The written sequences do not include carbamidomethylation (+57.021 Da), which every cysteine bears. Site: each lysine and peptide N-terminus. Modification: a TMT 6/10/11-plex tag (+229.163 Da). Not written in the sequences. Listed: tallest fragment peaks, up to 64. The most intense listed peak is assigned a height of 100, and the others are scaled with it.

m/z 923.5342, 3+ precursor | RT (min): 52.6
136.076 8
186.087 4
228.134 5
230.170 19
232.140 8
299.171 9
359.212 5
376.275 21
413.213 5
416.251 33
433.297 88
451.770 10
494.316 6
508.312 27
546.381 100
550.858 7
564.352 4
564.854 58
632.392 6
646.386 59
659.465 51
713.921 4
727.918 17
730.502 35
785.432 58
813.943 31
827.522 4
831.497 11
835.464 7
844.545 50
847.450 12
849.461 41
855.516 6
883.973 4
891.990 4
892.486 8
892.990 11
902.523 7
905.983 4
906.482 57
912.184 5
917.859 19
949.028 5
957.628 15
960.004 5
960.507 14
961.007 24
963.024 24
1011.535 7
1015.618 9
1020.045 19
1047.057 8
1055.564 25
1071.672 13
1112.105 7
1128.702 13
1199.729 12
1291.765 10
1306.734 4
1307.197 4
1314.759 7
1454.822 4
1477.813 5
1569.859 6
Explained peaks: 136.08 is Y immonium | 186.09 is int AN | 228.13 is int NL | 230.17 is intact tag | 299.17 is int ANL | 359.21 is b1 | 376.28 is y1 | 413.21 is int ANLN | 416.25 is b3 2+ | 433.30 is y2 | 451.77 is b4 2+ | 508.31 is b5 2+ | 546.38 is y3 | 564.85 is b6 2+ | 646.39 is b7 2+ | 659.47 is y4 | 727.92 is b8 2+ | 730.50 is y5 | 785.43 is b9 2+ | 813.94 is b10 2+ | 827.52 is y6-NH3 | 831.50 is b3 | 844.55 is y6 | 849.46 is b11 2+ | 906.48 is b12 2+ | 917.86 is parent-NH3 3+ | 957.63 is y7 | 963.02 is b13 2+ | 1011.54 is b14-NH3 2+ | 1015.62 is b5 | 1020.05 is b14 2+ | 1047.06 is b15-NH3 2+ | 1055.56 is b15 2+ | 1071.67 is y8 | 1112.11 is b16 2+ | 1128.70 is b6 | 1199.73 is y10 | 1291.77 is b7 | 1314.76 is y11 | 1454.82 is b8 | 1477.81 is y12 | 1569.86 is b9
Likeliest peptide: EKDALLYYDGANLNAILGK (confidence 99%)
Formula: C118[13C]12H209N26[15N]3O36
Calculated monoisotopic mass: 2767.5729 Da
Precursor mass error: +2.9 ppm
Matched intensity: 86%
Bonds covered: 17 of 18
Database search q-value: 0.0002
Stretches of unproven order: K2-D3

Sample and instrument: The specimen is from Oceanidesulfovibrio marinus. The sample: run type: fraction series; strain: CS1; material: cells. Protease used: trypsin. Instrument: Q Exactive Plus; fragmentation: HCD.